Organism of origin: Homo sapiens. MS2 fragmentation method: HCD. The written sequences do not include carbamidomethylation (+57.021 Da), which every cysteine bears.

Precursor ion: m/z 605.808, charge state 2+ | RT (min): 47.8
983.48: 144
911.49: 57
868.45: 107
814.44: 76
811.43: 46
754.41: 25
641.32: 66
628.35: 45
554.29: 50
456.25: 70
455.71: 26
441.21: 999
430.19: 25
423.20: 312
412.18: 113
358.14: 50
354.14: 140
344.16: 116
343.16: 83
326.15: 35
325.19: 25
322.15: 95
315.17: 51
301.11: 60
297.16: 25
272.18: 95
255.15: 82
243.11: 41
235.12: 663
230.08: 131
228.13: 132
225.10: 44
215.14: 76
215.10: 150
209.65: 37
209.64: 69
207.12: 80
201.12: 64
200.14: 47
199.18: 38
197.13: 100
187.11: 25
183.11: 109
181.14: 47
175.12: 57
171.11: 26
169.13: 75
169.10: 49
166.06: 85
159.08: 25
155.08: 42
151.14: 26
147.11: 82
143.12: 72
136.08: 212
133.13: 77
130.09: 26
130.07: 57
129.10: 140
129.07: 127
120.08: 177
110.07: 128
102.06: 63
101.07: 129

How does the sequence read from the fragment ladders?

Precursor m/z = 605.808, charge = 2+, neutral mass = 1209.601 Da.

y series | from C-terminus | start H2O + H+ (19.018):
y(n) 344.16: +325.14 = a gap (residues unknown)
y(n) 441.21: +97.05 = P
y(n) 554.29: +113.08 = L/I
y(n) 641.32: +87.03 = S
y(n) 754.41: +113.09 = L/I
y(n) 811.43: +57.02 = G
y(n) 868.45: +57.02 = G
y(n) 983.48: +115.03 = D
From the final y ion to the full peptide (MH+): 227.13 = a gap that may be A + R, or L/I + N, or Q + V (this step gives no order)

For the b series, read from the N-terminus and start from a proton (1.007):
b(n) 129.07: +128.06 = a gap that may be Q, or A + G (this step gives no order)
b(n) 228.13: +99.06 = V
b(n) 343.16: +115.03 = D

Result: (128.06 Da)VDGGLSLP(325.14 Da), incomplete where a mass is shown. Leu and Ile weigh the same, so both are written L.

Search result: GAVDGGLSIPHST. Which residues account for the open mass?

128.06 Da is GA, whose residues add up to 128.059.
325.14 Da is HST, whose residues add up to 325.139.
The peptide's calculated mass is 1209.599 Da.

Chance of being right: 99%
Peaks accounted for: 101.07: a2 | 102.06: y1-H2O | 110.07: immonium H | 129.07: b2 | 228.13: b3 | 230.08: internal-DGG | 315.17: a4 | 322.15: internal-PHS | 326.15: y3-H2O | 343.16: b4 | 344.16: y3 | 423.20: y4-H2O | 441.21: y4 | 554.29: y5 | 641.32: y6 | 754.41: y7 | 811.43: y8 | 868.45: y9 | 983.48: y10